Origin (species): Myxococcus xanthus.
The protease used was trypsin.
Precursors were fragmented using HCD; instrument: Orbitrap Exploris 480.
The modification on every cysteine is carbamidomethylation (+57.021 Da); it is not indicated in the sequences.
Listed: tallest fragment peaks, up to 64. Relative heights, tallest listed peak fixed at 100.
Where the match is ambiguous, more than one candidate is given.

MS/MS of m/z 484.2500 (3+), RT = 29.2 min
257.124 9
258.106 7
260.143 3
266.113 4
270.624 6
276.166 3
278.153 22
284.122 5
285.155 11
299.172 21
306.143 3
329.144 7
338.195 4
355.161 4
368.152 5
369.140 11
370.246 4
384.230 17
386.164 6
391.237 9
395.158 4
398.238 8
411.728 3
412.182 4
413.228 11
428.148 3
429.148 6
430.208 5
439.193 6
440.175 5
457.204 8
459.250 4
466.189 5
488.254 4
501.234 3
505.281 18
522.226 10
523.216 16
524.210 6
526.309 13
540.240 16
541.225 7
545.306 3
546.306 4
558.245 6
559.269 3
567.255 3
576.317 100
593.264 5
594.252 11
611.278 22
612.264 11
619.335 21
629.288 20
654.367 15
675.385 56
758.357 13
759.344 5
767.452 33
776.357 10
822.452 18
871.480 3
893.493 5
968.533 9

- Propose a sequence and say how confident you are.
  QQEATAFVANLMK
Estimated confidence: confident
Also possible: n/a

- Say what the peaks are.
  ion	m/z
b2	257.12
int(QE)	258.11
y2-18	260.14
y2	278.15
int(VAN)	285.16
int(ANL)	299.17
int(QEA)	329.14
y6^2	338.20
b3-18	368.15
b3-17	369.14
b3	386.16
y3	391.24
int(VANL)	398.24
y7^2	411.73
b4-18	439.19
b4-17	440.18
b4	457.20
y4-17	488.25
y4	505.28
b5-18	540.24
b5-17	541.23
y5	576.32
b6-18	611.28
b6-17	612.26
b6	629.29
y6	675.39
b7	776.36
y7	822.45
y8	893.49

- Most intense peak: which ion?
  The signal at m/z 576.317 corresponds to y5, namely the last 5 residues (ANLMK), charge 1+.

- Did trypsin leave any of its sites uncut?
  No site was missed.

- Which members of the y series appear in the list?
  y2, y3, y4, y5, y6, y7 and y8.

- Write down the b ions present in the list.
  b2, b3, b4, b6 and b7.